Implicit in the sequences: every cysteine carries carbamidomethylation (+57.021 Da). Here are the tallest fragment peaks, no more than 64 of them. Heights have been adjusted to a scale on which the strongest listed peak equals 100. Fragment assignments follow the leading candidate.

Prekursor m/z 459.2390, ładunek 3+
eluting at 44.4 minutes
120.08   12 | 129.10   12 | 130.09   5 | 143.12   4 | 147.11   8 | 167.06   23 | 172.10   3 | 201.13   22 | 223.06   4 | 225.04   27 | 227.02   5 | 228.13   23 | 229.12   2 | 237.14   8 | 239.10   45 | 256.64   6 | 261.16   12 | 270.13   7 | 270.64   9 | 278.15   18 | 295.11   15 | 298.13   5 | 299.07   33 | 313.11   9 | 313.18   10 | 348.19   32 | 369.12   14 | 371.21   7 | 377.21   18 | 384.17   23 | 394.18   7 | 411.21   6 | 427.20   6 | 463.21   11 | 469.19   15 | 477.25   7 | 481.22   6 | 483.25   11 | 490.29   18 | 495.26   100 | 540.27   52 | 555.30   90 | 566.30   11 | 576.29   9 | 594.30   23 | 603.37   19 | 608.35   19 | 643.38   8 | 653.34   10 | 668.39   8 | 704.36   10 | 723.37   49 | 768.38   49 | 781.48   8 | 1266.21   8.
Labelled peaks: 120.08 F immonium, 129.10 y1-H2O, 130.09 y1-NH3, 147.11 y1, 201.13 ID-CO internal, 229.12 ID internal, 237.14 b2, 261.16 y2, 270.64 b5++, 348.19 y3, 384.17 b3, 477.25 y4-H2O, 483.25 b4, 495.26 y4, 540.27 b5, 608.35 y5, 653.34 b6, 723.37 y6, 768.38 b7
Suggested sequence: VHM(+15.99)VGIDIFSNK (confidence 99%)
Modifications: oxidation on M3; Molecular formula: C61H98N16O18S; Calculated monoisotopic mass: 1374.6966 Da; Precursor error: -1.0 ppm; Bond coverage: 10 of 11; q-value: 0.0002; From protein: Eukaryotic translation initiation factor 5A (eEF5, Q9GU68); Protein's organism: Drosophila melanogaster

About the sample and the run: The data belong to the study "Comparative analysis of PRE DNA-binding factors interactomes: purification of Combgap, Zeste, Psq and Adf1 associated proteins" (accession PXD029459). The sample originates from Drosophila melanogaster. Sample details: strain: S2 cells; material: nuclear extract; extract: immunoprecipitation eluate. Proteolytic enzyme: trypsin. The data come from Orbitrap Fusion Lumos.